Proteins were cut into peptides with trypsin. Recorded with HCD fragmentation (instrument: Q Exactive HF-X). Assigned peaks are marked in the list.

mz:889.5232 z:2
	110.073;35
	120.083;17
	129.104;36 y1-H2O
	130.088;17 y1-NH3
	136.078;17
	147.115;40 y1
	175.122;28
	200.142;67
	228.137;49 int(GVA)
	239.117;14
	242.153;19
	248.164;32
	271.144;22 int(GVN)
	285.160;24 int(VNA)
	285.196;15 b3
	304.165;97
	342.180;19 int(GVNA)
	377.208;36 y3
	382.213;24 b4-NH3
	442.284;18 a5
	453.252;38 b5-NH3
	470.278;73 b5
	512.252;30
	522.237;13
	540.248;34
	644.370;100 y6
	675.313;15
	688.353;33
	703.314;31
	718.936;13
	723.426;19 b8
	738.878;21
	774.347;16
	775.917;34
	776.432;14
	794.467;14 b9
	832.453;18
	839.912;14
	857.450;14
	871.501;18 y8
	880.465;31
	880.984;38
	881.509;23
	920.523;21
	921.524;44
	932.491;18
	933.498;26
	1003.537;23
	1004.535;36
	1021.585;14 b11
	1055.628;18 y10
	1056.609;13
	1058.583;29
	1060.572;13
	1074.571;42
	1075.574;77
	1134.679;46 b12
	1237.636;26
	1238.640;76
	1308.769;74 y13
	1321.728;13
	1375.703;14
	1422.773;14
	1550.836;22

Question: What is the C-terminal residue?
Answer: Lysine, written K.

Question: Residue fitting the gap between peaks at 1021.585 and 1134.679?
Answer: Measured gap 113.094 versus residue mass 113.084: a match to leucine or isoleucine (L/I).

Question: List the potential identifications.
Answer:
1) KGVNAPGVAINLPGITEK (confidence 99%)
Probably co-isolated: VSDTHYAATWLLDER/2 at m/z 888.94, with 175.12 (y1); 304.17 (y2); 540.25 (b5); 703.31 (b6); 932.49 (y7); 1003.54 (y8); 1074.57 (y9); 1237.64 (y10)